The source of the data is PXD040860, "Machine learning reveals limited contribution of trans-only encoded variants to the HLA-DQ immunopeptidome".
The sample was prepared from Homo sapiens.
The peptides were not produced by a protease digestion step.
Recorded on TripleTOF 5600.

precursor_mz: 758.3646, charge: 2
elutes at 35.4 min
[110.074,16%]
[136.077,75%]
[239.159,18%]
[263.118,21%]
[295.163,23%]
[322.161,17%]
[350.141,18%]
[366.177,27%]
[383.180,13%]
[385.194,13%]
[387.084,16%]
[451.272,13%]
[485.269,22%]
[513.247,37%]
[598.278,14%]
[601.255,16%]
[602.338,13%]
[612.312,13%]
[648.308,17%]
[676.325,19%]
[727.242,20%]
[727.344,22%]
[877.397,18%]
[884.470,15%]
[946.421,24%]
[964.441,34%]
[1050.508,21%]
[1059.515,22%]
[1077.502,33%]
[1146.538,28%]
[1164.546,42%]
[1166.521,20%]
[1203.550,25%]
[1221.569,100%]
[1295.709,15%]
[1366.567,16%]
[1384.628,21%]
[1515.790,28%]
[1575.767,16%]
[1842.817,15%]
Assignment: FDIHYGSGSLSGYL (99%)
Chemical formula: C70H98N16O22
Theoretical neutral mass: 1514.7042 Da
Bond coverage: 8 of 13
Protein match: Cathepsin D (CTSD, P07339)
Residues: 138-151
Ions assigned: 295.163: y2 +YL, 513.247: b4, 676.325: b5 +Y, 877.397: b8 +GSG, 964.441: b9 +S, 1077.502: b10 +L, 1164.546: b11 +S, 1221.569: b12 +G, 1384.628: b13 +Y, 946.421: b9-H2O, 1059.515: b10-H2O, 1146.538: b11-H2O, 1203.550: b12-H2O, 1366.567: b13-H2O, 366.177: DIH internal, 110.074: imm(H), 136.077: imm(Y)